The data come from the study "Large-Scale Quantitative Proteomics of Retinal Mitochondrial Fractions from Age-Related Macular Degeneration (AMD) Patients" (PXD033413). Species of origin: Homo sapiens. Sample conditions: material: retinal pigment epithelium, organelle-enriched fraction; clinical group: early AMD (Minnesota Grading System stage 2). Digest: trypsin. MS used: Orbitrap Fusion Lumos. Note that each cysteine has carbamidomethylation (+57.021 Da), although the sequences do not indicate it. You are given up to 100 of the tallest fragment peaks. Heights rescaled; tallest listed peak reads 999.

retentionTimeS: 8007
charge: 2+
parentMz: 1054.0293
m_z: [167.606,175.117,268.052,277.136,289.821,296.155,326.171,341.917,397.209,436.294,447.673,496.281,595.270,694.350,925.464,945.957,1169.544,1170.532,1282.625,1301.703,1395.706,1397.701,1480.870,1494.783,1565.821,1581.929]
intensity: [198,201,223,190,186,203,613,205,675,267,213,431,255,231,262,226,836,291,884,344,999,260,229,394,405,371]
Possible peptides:
1) SEPLDAVLIEDELEELHR (fairly confident)
Modified residues: none | Formula: C91H147N23O34 | Monoisotopic mass: 2106.0481 Da | Intensity explained: 60% | Bonds covered: 7 of 17 | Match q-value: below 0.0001 | Protein: Nesprin-2 (SYNE2, Q8WXH0) | Protein positions: 6314-6331 | Organism: Homo sapiens | Residues the ladder does not order: S1-D5, E10-D11, E12-H17
Matched peaks: 175.12 = y1, 925.46 = y7, 1169.54 = y9, 1282.63 = y10, 1395.71 = y11, 1494.78 = y12, 1565.82 = y13, 595.27 = b6-H2O, 694.35 = b7-H2O, 326.17 = internal-PLD, 397.21 = internal-PLDA